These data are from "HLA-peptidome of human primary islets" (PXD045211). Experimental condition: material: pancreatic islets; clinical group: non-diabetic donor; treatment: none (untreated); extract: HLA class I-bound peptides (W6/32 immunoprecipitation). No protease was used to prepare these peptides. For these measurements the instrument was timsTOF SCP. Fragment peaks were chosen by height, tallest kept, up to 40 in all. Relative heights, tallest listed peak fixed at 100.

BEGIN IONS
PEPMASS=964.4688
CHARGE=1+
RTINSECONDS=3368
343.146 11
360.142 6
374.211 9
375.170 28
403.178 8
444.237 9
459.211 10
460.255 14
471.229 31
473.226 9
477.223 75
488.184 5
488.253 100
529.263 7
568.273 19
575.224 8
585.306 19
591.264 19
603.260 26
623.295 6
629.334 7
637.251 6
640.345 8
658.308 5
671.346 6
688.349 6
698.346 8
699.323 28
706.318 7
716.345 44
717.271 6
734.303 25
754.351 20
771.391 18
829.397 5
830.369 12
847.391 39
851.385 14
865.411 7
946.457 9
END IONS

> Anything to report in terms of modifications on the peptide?
No reportable modification.

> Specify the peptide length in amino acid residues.
8 amino acid residues.

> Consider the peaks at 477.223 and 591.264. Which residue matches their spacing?
That is a gap of 114.041, so it matches asparagine (N) (residue mass 114.043).

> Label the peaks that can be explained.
{"y4": 477.223, "y5": 591.264, "y7": 851.385, "b3": 374.211, "b4": 488.253, "b5": 585.306, "b6": 716.345, "b7": 847.391, "y4-H2O": 459.211, "b4-NH3": 471.229, "b5-NH3": 568.273, "b6-H2O": 698.346, "b6-NH3": 699.323, "b7-NH3": 830.369, "a4": 460.255, "a6": 688.349, "precursor-H2O": 946.457, "internal NPM": 343.146, "internal PMM": 360.142, "internal PYN": 375.170, "internal PYNPM": 603.260, "internal PYNPMM": 734.303}

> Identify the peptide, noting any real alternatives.
1) LPYNPMMV [0.99]